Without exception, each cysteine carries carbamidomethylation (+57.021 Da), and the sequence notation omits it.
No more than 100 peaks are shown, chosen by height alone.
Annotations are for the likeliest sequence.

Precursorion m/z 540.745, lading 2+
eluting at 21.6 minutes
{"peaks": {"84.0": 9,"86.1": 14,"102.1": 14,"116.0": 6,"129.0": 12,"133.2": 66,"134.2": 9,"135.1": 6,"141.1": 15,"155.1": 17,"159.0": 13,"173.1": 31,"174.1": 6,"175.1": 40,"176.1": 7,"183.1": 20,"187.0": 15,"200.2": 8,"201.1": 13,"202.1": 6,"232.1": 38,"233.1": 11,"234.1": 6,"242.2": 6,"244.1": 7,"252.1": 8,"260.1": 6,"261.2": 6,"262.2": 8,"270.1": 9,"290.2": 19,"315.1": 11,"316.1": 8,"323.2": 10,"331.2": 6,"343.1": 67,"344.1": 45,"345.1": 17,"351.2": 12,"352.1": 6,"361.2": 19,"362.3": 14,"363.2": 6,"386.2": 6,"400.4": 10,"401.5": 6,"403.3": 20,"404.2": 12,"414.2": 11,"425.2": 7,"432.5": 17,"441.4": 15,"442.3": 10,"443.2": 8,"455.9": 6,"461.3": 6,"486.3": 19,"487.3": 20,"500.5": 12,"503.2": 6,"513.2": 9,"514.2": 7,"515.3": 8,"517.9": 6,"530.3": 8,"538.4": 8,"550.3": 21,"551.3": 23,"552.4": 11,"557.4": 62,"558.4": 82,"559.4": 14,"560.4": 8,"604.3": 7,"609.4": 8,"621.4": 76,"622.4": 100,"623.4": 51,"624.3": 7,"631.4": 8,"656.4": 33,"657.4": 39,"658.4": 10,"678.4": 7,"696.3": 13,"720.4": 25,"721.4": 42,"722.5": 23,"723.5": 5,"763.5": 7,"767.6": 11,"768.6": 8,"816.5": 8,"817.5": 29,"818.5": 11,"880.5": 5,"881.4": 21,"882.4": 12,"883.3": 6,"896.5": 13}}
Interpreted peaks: y1 +R (175.1) | y2 +D (290.2) | y3 +L (403.3) | y4 +M[+15.9949] (550.3) | y5 +A (621.4) | y6 +V (720.4) | y7 +C (880.5) | b2 +EA (201.1) | b3 +C (361.2) | b6 +VAM[+15.9949] (678.4) | y3-17 (386.2) | y5-17 (604.3) | b2-18 (183.1) | b3-18 (343.1) | b5-18 (513.2) | a1 (102.1) | a2 (173.1) | L/I immonium (86.1)
Candidate peptides:
- EACVAM[+15.9949]LDR | 0.99
Mods: oxidation on M6 | Chemical formula: C42H73N13O16S2 | Theoretical neutral mass: 1079.4740 Da | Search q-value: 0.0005 | Protein: Myosin H (TGME49_243250, A0A125YQD4) | Taxon: Toxoplasma gondii | Residues the ladder does not order: E1-A2

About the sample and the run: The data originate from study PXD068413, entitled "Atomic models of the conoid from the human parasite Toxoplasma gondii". The specimen is from Toxoplasma gondii. Proteins were subjected to digestion with trypsin. Run on Orbitrap Eclipse. Fragment tolerance: 0.5 m/z.